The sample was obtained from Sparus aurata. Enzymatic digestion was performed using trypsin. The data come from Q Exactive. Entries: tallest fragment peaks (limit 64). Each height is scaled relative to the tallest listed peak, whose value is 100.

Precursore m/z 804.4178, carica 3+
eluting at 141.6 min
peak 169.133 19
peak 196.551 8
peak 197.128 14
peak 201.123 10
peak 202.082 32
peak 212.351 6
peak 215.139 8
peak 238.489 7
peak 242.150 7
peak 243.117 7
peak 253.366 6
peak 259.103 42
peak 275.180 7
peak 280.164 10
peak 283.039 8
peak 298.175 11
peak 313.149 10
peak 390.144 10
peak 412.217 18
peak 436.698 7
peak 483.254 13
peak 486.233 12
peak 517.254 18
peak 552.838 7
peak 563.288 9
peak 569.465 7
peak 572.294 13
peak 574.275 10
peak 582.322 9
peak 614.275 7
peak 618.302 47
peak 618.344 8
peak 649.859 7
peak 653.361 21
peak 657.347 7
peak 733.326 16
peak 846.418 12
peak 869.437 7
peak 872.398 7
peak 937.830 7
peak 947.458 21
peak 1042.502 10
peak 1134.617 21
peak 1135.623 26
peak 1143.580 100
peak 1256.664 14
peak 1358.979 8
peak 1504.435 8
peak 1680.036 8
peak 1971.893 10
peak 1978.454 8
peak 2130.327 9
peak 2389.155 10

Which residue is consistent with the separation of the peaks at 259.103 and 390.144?
The spacing comes out at 131.041. That corresponds to methionine (M), residue mass 131.040.

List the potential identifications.
NSGMPSGAVAVAILPVTLDTPMNR (confidence 0.99)

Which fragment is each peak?
169.133 [int PV-28], 197.128 [int PV], 201.123 [int VT], 202.082 [b2], 215.139 [int TL], 242.150 [int AVA], 259.103 [b3], 280.164 [int PVT-18], 298.175 [int PVT], 313.149 [int PSGA], 390.144 [b4], 412.217 [int PSGAV], 483.254 [int PSGAVA], 517.254 [y4], 563.288 [y10-18^2], 572.294 [y10^2], 618.302 [y5], 733.326 [y6], 846.418 [y7], 872.398 [b10], 947.458 [y8], 1042.502 [b12], 1143.580 [y10], 1256.664 [y11]

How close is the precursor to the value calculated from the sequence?
Error -1.4 ppm vs. calculated m/z 804.4189.